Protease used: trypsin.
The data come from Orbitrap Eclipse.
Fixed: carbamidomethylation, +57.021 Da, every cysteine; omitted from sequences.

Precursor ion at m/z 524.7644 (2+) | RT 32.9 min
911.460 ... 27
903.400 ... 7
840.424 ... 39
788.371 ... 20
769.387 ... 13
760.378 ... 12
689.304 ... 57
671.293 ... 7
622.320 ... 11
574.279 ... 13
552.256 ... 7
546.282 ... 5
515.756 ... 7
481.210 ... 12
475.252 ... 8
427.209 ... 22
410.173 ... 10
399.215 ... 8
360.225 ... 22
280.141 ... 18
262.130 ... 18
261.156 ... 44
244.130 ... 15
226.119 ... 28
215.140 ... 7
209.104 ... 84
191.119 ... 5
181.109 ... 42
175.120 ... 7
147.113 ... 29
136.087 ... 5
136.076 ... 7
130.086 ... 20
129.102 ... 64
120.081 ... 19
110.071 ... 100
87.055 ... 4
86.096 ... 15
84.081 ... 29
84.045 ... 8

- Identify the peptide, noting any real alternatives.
  HAAFFDVNK [near certain]

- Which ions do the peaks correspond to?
  110.071 (H immonium), 209.104 (b2), 129.102 (y1-H2O), 689.304 (b6), 261.156 (y2), 181.109 (a2), 840.424 (y7), 147.113 (y1), 84.081 (K-NH3 immonium), 911.460 (y8), 427.209 (b4), 360.225 (y3), 788.371 (b7), 130.086 (y1-NH3), 120.081 (F immonium), 280.141 (b3), 262.130 (b3-H2O), 244.130 (y2-NH3), 574.279 (b5), 769.387 (y6), 760.378 (a7), 481.210 (internal-AFFD), 622.320 (y5), 410.173 (internal-FFD), 475.252 (y4), 399.215 (a4), 671.293 (b6-H2O), 515.756 (prec-H2O++), 546.282 (a5), 87.055 (N immonium)